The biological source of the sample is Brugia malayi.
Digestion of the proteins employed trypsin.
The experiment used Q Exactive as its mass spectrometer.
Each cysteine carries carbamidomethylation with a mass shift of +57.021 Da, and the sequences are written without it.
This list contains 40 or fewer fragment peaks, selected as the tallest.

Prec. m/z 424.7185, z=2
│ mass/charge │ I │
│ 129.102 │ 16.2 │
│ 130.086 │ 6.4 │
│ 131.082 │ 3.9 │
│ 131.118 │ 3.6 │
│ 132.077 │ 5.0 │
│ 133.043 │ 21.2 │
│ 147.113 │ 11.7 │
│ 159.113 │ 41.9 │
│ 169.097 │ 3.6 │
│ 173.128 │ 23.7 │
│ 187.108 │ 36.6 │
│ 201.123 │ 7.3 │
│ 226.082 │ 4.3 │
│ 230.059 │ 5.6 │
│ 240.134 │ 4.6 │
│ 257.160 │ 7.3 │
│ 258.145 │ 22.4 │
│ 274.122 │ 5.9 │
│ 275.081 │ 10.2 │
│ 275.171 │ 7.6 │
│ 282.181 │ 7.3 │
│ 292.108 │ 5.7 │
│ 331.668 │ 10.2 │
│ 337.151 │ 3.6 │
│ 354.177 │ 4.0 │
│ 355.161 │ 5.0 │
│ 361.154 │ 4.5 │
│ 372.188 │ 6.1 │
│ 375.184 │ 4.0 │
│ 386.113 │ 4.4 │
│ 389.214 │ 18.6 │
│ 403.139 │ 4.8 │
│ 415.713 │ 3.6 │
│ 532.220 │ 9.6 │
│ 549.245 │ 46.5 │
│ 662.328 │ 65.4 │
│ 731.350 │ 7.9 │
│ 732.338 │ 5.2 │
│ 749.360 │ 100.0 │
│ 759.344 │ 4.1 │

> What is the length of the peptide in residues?
The peptide has 7 residues.

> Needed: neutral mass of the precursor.
By the relation M = (m/z − 1.00728) × 2, M is 847.422 Da.

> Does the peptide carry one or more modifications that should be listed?
The answer is no.

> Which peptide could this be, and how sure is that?
VSLCNQK
Est. probability: 0.99
Other candidates: none close

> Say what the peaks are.
129.102 is y1-H2O | 130.086 is y1-NH3 | 133.043 is immonium C(cam) | 147.113 is y1 | 159.113 is a2 | 169.097 is b2-H2O | 173.128 is internal SL-CO | 187.108 is b2 | 201.123 is internal SL | 257.160 is y2-H2O | 258.145 is y2-NH3 | 274.122 is internal LC | 275.081 is internal CN | 275.171 is y2 | 282.181 is b3-H2O | 331.668 is y5++ | 361.154 is internal SLC | 372.188 is y3-NH3 | 375.184 is y6++ | 389.214 is y3 | 403.139 is internal CNQ | 415.713 is p-H2O++ | 532.220 is y4-NH3 | 549.245 is y4 | 662.328 is y5 | 731.350 is y6-H2O | 732.338 is y6-NH3 | 749.360 is y6